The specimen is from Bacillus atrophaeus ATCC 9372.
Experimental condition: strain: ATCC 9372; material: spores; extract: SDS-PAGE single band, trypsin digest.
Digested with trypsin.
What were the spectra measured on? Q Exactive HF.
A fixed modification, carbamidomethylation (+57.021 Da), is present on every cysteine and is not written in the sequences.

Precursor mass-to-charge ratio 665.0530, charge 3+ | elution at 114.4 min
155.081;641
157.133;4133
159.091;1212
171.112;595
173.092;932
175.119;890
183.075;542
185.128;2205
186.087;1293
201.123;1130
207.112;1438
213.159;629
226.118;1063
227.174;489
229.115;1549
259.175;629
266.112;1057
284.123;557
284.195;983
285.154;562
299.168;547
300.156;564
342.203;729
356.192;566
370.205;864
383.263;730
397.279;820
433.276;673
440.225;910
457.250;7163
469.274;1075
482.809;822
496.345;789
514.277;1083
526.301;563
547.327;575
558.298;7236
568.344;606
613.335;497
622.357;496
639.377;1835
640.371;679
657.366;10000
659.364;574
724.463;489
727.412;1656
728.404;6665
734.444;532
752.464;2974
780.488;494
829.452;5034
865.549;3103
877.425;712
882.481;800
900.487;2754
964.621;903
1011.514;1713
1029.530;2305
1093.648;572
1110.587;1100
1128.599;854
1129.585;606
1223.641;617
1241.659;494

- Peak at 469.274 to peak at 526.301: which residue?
  Peak-to-peak difference 57.027; matches glycine (G), residue mass 57.021.

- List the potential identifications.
  1. AIGQVGLIIVEATAVTPQGR, 99%

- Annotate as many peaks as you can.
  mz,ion
657.366,y6
558.298,y5
457.250,y4
728.404,y7
829.452,y8
157.133,a2
865.549,b9
752.464,b8
900.487,y9
1029.530,y10
185.128,b2
639.377,b7
1011.514,y10-H2O
186.087,int GQ
201.123,int VT
1110.587,y11-H2O
469.274,b5
226.118,int PQ
284.195,int GLI
173.092,int AT
440.225,y4-NH3
964.621,b10
175.119,y1
370.205,b4
1128.599,y11
397.279,int GLII
882.481,y9-H2O
383.263,int VGLI
342.203,int IVE
155.081,int AT-H2O
213.159,int IV
171.112,int IG
356.192,y7-NH3++
300.156,int VEA
526.301,b6
285.154,int GQV
299.168,int IGQ
622.357,b7-NH3
227.174,int LI

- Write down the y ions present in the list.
  y1, y4, y5, y6, y7, y8, y9, y10 and y11.

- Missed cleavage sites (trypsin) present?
  None were missed.

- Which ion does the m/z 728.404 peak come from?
  The signal at m/z 728.404 corresponds to y7, namely the last 7 residues (AVTPQGR), charge 1+.